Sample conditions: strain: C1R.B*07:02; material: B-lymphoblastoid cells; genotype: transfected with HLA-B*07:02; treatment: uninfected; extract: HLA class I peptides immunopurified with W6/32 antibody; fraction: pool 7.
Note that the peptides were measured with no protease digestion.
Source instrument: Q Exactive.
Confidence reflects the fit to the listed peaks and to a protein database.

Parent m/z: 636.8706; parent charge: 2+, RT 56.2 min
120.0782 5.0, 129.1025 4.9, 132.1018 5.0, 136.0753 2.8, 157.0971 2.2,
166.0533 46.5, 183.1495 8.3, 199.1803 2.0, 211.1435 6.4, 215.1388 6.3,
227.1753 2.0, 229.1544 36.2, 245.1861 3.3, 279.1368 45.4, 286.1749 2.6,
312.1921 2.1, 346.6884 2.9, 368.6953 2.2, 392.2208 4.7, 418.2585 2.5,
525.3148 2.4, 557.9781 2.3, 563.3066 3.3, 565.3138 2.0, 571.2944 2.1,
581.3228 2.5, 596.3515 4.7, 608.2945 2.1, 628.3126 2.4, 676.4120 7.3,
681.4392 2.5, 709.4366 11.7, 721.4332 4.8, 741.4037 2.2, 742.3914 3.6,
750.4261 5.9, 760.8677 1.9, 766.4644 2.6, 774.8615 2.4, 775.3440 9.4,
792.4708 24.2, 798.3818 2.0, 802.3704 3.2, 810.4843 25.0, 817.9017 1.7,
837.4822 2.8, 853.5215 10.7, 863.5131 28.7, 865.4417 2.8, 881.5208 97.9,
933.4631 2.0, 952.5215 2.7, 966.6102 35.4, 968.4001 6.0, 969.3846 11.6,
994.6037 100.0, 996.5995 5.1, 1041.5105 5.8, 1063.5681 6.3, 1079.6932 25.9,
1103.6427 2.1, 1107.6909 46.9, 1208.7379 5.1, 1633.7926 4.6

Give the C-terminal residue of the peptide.
Methionine, symbol M.

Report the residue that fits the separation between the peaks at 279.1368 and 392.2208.
The spacing comes out at 113.0840. That corresponds to leucine or isoleucine (L/I), residue mass 113.0841.

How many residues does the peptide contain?
Residue count: 12.

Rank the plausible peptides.
APRTVALTALLM[Oxidation]
Confidence: near certain

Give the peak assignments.
166.0533 [y1]; 279.1368 [y2]; 392.2208 [y3]; 525.3148 [b5]; 596.3515 [b6]; 709.4366 [b7]; 810.4843 [b8]; 881.5208 [b9]; 994.6037 [b10]; 1107.6909 [b11]; 215.1388 [y2-CH4SO]; 792.4708 [b8-H2O]; 863.5131 [b9-H2O]; 681.4392 [a7]; 853.5215 [a9]; 966.6102 [a10]; 1079.6932 [a11]; 199.1803 [int. LL-CO]; 227.1753 [int. LL]; 286.1749 [int. ALT]

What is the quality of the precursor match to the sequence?
Calc. m/z 636.8708, error -0.4 ppm.

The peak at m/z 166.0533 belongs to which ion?
m/z 166.0533 is due to y1, that is, the last residue (M), charge 1+.

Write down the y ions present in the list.
y1, y2 and y3.

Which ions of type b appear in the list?
b5, b6, b7, b8, b9, b10 and b11.